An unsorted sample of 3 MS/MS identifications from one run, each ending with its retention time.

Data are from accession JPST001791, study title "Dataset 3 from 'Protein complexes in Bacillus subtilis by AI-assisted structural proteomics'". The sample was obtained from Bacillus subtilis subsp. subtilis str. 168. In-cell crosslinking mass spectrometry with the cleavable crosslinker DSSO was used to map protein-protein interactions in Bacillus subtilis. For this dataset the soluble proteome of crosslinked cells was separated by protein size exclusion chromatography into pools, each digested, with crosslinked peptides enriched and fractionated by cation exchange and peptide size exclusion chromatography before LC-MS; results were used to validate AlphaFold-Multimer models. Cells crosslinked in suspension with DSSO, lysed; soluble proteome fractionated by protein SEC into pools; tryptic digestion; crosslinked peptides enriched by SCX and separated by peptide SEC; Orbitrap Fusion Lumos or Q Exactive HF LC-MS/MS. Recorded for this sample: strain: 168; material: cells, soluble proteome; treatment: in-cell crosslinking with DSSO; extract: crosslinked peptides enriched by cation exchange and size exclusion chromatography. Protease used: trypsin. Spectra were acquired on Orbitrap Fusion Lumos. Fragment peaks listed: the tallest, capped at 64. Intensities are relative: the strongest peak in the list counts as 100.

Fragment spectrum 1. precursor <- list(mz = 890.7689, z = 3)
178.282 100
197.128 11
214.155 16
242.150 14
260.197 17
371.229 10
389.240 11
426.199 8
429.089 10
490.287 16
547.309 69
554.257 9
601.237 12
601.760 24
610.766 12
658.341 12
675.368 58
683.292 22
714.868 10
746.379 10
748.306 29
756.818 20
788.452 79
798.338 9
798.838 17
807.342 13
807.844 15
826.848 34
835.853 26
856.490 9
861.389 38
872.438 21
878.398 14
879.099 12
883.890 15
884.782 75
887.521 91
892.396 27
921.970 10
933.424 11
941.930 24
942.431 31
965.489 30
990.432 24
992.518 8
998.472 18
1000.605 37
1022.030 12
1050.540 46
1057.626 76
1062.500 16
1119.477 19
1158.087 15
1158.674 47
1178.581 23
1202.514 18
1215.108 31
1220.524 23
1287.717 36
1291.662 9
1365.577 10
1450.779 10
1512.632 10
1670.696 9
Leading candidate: ANHDYFIEETYETGIVLQGTEIK
Posterior probability: 0.99
Matched peaks:
214.155: LQ-CO internal
242.150: LQ internal
260.197: y2
371.229: y3-H2O
389.240: y3
490.287: y4
547.309: y5
601.237: b5
601.760: b10-H2O^2
610.766: b10^2
658.341: y6-NH3
675.368: y6
683.292: b11-H2O^2
748.306: b6
756.818: b12^2
788.452: y7
798.338: b13-H2O^2
798.838: b13-H2O^2 isotope
807.342: b13^2
807.844: b13^2 isotope
826.848: b14-H2O^2
835.853: b14^2
861.389: b7
883.890: b15-NH3^2
887.521: y8
892.396: b15^2
933.424: b16-NH3^2
941.930: b16^2
942.431: b16^2 isotope
990.432: b8
998.472: b17^2
1000.605: y9
1057.626: y10
1062.500: b18^2
1119.477: b9
1158.674: y11
1202.514: b10-H2O
1220.524: b10
1287.717: y12
1365.577: b11-H2O
1450.779: y13
1512.632: b12
1670.696: b14
Recorded at 67.7 min

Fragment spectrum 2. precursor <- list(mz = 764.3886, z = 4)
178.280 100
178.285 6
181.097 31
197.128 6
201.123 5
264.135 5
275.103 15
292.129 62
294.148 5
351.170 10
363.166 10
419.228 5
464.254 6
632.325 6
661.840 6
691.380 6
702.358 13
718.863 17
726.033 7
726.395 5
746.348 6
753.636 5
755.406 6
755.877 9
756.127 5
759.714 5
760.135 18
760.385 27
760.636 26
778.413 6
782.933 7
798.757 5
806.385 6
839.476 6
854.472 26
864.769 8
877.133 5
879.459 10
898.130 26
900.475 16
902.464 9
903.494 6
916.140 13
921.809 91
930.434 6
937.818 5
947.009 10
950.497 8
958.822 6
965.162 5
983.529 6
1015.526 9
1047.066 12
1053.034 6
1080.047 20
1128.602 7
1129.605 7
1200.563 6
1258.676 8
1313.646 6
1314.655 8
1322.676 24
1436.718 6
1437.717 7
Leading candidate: YQAGGANHYSISELLKPFQATSNLIGM[Oxidation]K
Posterior probability: 0.99
Matched peaks:
201.123: SI internal
264.135: a2
275.103: b2-NH3
292.129: b2
294.148: y2
351.170: y3
363.166: b3
464.254: y4
661.840: y12^2
691.380: y6
702.358: b19^3
726.033: b20^3
746.348: b14^2
759.714: b21^3
760.135: prec-NH3^4
760.385: prec-NH3^4 isotope
760.636: prec-NH3^4 2nd isotope
778.413: y7
879.459: y8
898.130: y25^3
903.494: y16^2
921.809: y26^3
947.009: y17^2
950.497: y9
1047.066: y19^2
1053.034: b19^2
1128.602: y20^2
1258.676: y12-CH4SO
1322.676: y12
1437.717: y27-NH3^2
Recorded at 68.9 min

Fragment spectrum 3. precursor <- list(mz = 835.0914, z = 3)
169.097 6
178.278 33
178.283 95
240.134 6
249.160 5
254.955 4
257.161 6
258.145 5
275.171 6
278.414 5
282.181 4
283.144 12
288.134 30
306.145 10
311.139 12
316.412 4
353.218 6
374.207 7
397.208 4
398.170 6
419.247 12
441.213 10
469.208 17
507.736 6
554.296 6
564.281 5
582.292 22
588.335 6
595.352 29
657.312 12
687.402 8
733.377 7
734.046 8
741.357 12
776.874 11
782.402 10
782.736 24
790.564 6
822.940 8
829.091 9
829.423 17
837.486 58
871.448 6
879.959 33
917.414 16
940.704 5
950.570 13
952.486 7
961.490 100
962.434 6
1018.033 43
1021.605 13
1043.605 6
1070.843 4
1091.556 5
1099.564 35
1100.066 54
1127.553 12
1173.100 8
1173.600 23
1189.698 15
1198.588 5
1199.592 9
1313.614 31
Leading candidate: ASFYLYNTEEEIDKLVEALQK
Posterior probability: 0.99
Matched peaks:
257.161: y2-H2O
258.145: y2-NH3
275.171: y2
288.134: b3-H2O
306.145: b3
398.170: SFY internal
441.213: a4
469.208: b4
554.296: a5
564.281: b5-H2O
582.292: b5
588.335: y5
687.402: y6
733.377: y18^3
782.402: y19^3
782.736: y19^3 isotope
822.940: y14^2
829.091: prec-H2O^3
829.423: prec-NH3^3
871.448: y15-NH3^2
879.959: y15^2
952.486: y16-H2O^2
961.490: y16^2
1018.033: y17^2
1043.605: y9
1099.564: y18^2
1100.066: y18^2 isotope
1173.100: y19^2
Recorded at 95.6 min